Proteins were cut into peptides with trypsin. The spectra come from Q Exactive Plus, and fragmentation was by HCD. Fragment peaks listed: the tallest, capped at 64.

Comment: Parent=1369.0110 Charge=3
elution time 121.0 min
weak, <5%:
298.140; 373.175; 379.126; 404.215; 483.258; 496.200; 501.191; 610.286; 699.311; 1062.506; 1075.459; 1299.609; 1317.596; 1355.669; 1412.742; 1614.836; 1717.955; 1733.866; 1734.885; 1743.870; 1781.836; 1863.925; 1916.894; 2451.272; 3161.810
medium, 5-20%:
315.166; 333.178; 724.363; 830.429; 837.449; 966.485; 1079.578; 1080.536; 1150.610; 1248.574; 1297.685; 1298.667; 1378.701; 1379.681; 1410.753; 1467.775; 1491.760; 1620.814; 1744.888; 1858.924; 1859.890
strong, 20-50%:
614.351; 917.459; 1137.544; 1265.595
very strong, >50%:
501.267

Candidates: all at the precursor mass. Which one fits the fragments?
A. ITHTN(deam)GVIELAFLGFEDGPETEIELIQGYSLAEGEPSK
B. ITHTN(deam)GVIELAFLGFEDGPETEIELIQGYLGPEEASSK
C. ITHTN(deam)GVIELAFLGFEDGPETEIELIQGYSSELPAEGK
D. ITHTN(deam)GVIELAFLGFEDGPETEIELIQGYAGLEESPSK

ITHTN(deam)GVIELAFLGFEDGPETEIELIQGYSSELPAEGK, choice C. The number of matched b and y ions is 20 for A, 19 for B, 24 for C and 19 for D.

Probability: 85%
Explained peaks: 333.178: y3+ +EGK; 404.215: y4+ +A; 501.267: y5+ +P; 614.351: y6+ +L; 830.429: y8+ +SE; 917.459: y9+ +S; 1080.536: y10+ +Y; 1137.544: y11+ +G; 1265.595: y12+ +Q; 1378.701: y13+ +I; 1491.760: y14+ +L; 1620.814: y15+ +E; 1733.866: y16+ +I; 724.363: b7+; 837.449: b8+ +I; 966.485: b9+ +E; 1079.578: b10+ +L; 1150.610: b11+ +A; 1297.685: b12+ +F; 1410.753: b13+ +L; 1467.775: b14+ +G; 1614.836: b15+ +F; 1743.870: b16+ +E; 1858.924: b17+ +D; 315.166: y3-H2O+; 483.258: y5-H2O+; 1062.506: y10-H2O+; 1248.574: y12-NH3+; 1355.669: b25-NH3++; 298.140: PAE internal; 373.175: TN(deam)GV internal